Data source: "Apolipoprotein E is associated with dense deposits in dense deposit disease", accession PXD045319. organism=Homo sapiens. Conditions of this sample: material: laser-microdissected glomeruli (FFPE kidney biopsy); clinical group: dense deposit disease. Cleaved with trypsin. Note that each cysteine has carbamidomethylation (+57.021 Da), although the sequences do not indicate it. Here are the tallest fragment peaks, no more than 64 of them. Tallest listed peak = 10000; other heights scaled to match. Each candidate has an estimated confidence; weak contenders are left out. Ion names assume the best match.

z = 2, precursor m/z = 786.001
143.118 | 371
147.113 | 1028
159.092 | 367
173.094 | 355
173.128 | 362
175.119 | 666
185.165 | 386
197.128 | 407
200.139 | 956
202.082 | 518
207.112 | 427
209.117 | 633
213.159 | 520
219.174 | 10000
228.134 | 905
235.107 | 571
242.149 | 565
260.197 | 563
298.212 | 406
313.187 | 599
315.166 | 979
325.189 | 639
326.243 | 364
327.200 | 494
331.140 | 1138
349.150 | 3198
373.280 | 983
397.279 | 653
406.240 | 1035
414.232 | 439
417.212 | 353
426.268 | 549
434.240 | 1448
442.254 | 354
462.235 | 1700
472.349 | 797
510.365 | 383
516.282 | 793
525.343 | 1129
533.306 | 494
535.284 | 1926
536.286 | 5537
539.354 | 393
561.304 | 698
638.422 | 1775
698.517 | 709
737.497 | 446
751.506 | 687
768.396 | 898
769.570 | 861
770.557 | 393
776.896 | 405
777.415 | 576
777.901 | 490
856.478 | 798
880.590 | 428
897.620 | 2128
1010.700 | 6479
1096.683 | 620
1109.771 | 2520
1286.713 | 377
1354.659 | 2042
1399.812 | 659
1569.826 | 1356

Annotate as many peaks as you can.
- y1 +K, 147.11
- y2 +L, 260.20
- y3 +L, 373.28
- y4 +V, 472.35
- y6 +LL, 698.52
- y8 +QA, 897.62
- y9 +L, 1010.70
- y10 +V, 1109.77
- b2 +FS, 235.11
- b3 +N, 349.15
- b4 +L, 462.24
- b5 +V, 561.30
- y8-NH3, 880.59
- b3-H2O, 331.14
- a2, 207.11
- a4, 434.24
- a5, 533.31
- int. ALL, 298.21
- int. LQA, 313.19
- int. SNL, 315.17
- int. LVL, 326.24
- int. NLV, 327.20
- int. ALLV, 397.28
- int. SNLV, 414.23
- int. LQAL, 426.27

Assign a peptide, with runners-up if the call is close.
1. FSNLVLQALLVLLK, near certain, 99%

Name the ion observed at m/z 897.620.
For m/z 897.620, the assignment is y8: the last 8 residues (QALLVLLK), charge 1+.

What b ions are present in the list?
b2, b3, b4 and b5.

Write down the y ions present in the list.
y1, y2, y3, y4, y6, y8, y9 and y10.